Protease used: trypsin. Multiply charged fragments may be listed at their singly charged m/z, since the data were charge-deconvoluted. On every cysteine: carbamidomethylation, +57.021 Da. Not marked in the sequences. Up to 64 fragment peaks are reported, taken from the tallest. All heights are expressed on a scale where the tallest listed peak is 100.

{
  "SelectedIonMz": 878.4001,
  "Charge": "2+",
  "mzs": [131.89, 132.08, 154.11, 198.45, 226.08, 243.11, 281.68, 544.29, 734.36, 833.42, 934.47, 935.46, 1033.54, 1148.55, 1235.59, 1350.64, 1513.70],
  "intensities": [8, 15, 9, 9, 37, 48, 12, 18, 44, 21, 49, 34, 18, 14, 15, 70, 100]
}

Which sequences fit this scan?
NQYDSDVTVW[Trp->Kynurenin]SPQGR (probable, 90%)

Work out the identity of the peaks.
544.29 -> y5 | 734.36 -> y6 | 833.42 -> y7 | 934.47 -> y8 | 1033.54 -> y9 | 1148.55 -> y10 | 1235.59 -> y11 | 1350.64 -> y12 | 1513.70 -> y13 | 243.11 -> b2 | 226.08 -> b2-NH3

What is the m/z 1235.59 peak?
mz=1235.59; ion=y11; description=the last 11 residues (SDVTVWSPQGR), charge 1+